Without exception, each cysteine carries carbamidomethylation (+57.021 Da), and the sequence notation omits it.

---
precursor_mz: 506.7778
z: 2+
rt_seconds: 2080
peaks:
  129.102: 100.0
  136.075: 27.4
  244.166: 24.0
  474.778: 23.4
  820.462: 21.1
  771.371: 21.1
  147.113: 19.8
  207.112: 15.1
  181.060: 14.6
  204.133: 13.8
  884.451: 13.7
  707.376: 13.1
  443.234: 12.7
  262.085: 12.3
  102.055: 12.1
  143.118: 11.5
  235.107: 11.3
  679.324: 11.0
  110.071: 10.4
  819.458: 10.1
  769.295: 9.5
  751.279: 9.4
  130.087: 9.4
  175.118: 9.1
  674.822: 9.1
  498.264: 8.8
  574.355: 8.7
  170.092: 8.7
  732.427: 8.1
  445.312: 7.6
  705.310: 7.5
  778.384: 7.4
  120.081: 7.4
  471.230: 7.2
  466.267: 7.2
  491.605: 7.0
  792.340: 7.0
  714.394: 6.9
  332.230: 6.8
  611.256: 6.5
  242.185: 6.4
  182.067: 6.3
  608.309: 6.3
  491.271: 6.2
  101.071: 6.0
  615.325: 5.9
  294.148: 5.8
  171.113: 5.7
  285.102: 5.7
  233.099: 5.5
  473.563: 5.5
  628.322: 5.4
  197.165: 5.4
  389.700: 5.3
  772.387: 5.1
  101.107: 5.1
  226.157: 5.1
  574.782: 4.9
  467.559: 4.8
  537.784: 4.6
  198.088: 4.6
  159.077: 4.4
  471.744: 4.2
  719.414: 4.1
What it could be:
  KLYTNVM[+15.9949]K: 99%
Modifications: oxidation on M7 | Share of listed intensity explained: 39% | Bond coverage: 5 of 7 | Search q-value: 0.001 | Protein: Flavin reductase family protein (DWX27_16175, A0A3E4IBX5) | Protein positions: 126-133 | Precursor neutral mass: 1011.541 Da | Order taken from the database: T4-V6
Peak labels:
- a1, 101.107
- y1-H2O, 129.102
- y1-NH3, 130.087
- imm. Y, 136.075
- y1, 147.113
- b2, 242.185
- y2, 294.148
- precursor-CH4SO^2, 474.778
- precursor-NH3^2, 498.264
- y5, 608.309
- y6-CH4SO, 707.376
- b6, 719.414
- y6, 771.371
- y7, 884.451
Probable co-eluting peptide: NM[+15.9949]YNGTSGTELKGK/3 at m/z 505.91, with y2 204.133, b2 262.085, y3 332.230, y4 445.312, y5 574.355, y7 732.427, y8 819.458

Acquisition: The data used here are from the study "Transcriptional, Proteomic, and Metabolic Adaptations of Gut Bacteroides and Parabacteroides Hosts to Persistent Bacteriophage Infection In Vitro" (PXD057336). The peptides result from digestion with trypsin. Mass spectrometer Orbitrap Exploris 480, fragmentation HCD.